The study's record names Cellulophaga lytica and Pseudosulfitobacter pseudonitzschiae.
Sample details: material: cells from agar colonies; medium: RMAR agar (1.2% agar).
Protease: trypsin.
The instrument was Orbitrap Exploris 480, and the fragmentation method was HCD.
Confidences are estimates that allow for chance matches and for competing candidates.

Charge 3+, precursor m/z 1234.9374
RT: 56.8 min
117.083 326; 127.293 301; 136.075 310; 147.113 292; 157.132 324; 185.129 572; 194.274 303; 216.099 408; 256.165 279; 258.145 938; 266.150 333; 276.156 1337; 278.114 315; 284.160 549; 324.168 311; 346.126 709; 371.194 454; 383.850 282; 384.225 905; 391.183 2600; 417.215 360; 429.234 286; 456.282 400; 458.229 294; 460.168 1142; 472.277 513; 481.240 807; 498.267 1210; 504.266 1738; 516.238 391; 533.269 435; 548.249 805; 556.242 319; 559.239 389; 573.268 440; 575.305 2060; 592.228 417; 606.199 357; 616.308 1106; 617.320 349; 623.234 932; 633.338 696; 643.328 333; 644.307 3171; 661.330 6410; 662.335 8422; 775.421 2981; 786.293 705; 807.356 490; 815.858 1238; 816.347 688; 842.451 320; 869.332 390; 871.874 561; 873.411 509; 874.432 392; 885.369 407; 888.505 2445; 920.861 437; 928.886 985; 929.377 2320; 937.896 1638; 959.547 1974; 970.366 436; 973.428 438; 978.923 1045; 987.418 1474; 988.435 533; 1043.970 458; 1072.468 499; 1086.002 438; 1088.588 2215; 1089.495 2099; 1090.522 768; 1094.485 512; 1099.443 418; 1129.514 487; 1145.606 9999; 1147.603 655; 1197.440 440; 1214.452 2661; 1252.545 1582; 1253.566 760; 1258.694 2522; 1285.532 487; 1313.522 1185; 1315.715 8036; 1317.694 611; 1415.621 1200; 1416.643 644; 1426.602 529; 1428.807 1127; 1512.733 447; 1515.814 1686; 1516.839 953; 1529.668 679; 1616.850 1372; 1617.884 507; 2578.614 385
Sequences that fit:
  LAAQNYPDSEYYNTEDVLTSLGIGEALISALDEK: confident
Precursor error: +1.8 ppm
Intensity explained: 67%
Bond coverage: 25 of 33
Protein: Helicase HerA-like C-terminal domain-containing protein (Celly_2192, F0RF38)
Precursor neutral mass: 3701.790 Da
Order taken from the database: L1-A2, P7-D8, S9-E10, T14-T19
Labelled peaks:
136.075 imm Y
147.113 y1
157.132 a2
185.129 b2
216.099 int NT
256.165 b3
258.145 y2-H2O
276.156 y2
278.114 int NY
346.126 int TED
371.194 int IGEA
384.225 b4
391.183 y3
429.234 int DVLT
460.168 int NTED
481.240 b5-NH3
498.267 b5
504.266 y4
575.305 y5
592.228 int PDSEY
633.338 a6
643.328 b6-H2O
644.307 b6-NH3
661.330 b6
662.335 y6
775.421 y7
873.411 b8
888.505 y8
959.547 y9
1072.468 b10-NH3
1088.588 y10
1089.495 b10
1145.606 y11
1252.545 b11
1258.694 y12
1315.715 y13
1415.621 b12
1428.807 y14
1512.733 y28-H2O^2
1515.814 y15
1529.668 b13